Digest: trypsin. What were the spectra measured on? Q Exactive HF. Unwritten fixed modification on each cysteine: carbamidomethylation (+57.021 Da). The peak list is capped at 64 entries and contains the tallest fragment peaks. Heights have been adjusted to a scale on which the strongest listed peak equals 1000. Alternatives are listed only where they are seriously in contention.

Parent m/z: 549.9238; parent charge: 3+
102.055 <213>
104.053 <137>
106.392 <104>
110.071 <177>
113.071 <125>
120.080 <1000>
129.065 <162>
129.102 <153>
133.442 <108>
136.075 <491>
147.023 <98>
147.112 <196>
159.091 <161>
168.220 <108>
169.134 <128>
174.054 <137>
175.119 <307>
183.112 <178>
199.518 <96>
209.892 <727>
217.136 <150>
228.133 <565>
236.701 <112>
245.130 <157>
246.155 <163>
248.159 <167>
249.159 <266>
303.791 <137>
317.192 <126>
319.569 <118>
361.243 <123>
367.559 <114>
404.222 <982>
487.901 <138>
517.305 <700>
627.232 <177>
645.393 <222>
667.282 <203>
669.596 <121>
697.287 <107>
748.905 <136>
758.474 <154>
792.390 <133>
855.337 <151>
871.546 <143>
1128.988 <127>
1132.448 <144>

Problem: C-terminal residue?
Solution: R, that is, arginine.

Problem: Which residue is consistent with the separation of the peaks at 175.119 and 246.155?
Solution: Difference 71.036, in line with alanine (A) (residue mass 71.037).

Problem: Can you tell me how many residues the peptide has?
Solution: Number of residues: 14.

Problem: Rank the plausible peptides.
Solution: GMWHDIDFEISAAR
Estimated probability: 99%

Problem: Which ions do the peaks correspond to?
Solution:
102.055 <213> imm(E)
104.053 <137> imm(M)
106.392 <104> ?
110.071 <177> imm(H)
113.071 <125> ?
120.080 <1000> imm(F)
129.065 <162> ?
129.102 <153> ?
133.442 <108> ?
136.075 <491> ?
147.023 <98> ?
147.112 <196> ?
159.091 <161> imm(W)
168.220 <108> ?
169.134 <128> ?
174.054 <137> ?
175.119 <307> y1
183.112 <178> ?
199.518 <96> ?
209.892 <727> ?
217.136 <150> ?
228.133 <565> ?
236.701 <112> ?
245.130 <157> ?
246.155 <163> y2
248.159 <167> ?
249.159 <266> ?
303.791 <137> ?
317.192 <126> y3
319.569 <118> ?
361.243 <123> ?
367.559 <114> ?
404.222 <982> y4
487.901 <138> ?
517.305 <700> y5
627.232 <177> b5
645.393 <222> ?
667.282 <203> ?
669.596 <121> ?
697.287 <107> ?
748.905 <136> ?
758.474 <154> ?
792.390 <133> ?
855.337 <151> b7
871.546 <143> ?
1128.988 <127> ?
1132.448 <144> ?

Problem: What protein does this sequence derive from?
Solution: EGF and laminin G domain-containing protein-like (LOC116295432, A0A6P8HRT5, Actinia tenebrosa), residues 301 to 314.

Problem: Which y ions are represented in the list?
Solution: y1, y2, y3, y4 and y5.

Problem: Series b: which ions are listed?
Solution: b5 and b7.